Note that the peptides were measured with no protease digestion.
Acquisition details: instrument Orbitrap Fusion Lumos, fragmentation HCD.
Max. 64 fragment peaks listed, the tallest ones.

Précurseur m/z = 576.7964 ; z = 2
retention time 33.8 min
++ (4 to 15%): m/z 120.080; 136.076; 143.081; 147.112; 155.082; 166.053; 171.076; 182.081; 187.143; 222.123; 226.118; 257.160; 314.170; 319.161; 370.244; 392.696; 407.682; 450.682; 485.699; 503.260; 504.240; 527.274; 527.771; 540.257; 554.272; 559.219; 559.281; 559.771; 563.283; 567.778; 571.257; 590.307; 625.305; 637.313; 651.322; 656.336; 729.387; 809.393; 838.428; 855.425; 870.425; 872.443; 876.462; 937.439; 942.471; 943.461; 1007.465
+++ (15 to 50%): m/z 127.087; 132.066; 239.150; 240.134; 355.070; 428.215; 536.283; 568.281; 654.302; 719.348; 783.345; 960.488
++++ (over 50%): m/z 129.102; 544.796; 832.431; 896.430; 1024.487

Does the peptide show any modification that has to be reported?
Yes, this peptide carries oxidation on M8.

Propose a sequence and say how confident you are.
{"KQIENARM[+15.9949]F": "secure"}

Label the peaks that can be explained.
120.08,Imm-F
239.15,b2-H2O
240.13,b2-NH3
257.16,b2
370.24,b3
428.22,IENA internal
540.26,y4
544.80,parent-CH4SO 2+
568.28,parent-NH3 2+
590.31,y5-CH4SO
654.30,y5
719.35,y6-CH4SO
783.35,y6
832.43,y7-CH4SO
896.43,y7
960.49,y8-CH4SO
1007.47,y8-NH3
1024.49,y8

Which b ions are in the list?
b2 and b3.

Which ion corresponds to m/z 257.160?
mz=257.160; ion=b2; description=the first 2 residues (KQ), charge 1+

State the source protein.
C-1-tetrahydrofolate synthase, cytoplasmic (MTHFD1, P11586), residues 740 to 748.